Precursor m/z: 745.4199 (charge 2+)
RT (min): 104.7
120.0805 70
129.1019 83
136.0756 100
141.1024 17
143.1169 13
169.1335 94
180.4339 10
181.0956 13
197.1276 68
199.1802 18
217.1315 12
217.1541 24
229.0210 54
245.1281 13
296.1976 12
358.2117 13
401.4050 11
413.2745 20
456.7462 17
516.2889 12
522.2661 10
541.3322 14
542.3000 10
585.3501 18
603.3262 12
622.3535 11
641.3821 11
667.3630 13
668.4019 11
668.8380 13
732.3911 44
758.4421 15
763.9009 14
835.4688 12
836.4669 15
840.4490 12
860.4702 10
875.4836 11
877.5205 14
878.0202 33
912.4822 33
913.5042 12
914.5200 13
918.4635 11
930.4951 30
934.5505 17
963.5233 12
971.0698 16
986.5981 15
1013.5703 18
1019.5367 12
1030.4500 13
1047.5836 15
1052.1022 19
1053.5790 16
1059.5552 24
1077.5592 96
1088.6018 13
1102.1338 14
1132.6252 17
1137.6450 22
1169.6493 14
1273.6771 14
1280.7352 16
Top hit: KEM(+15.99)LTLPTFPVVV [probable]
Mods: oxidation on M3
Calculated monoisotopic mass: 1488.8262 Da
Precursor error: -0.6 ppm
Share of listed intensity explained: 27%
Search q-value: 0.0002
Species: Homo sapiens
Precursor neutral mass: 1488.825 Da
Peak annotations: 120.08 = F immonium | 217.15 = y2 | 296.20 = internal PVV | 413.27 = y4 | 456.75 = b8-H2O^2 | 732.39 = b6 | 758.44 = y7 | 912.48 = b8-H2O | 930.50 = b8 | 1059.56 = b9-H2O | 1077.56 = b9 | 1273.68 = b11

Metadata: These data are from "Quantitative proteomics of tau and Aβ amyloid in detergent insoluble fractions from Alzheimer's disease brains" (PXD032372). Sample species: Homo sapiens. Digest: Lys-N. Instrument: Orbitrap Eclipse; fragmentation: HCD.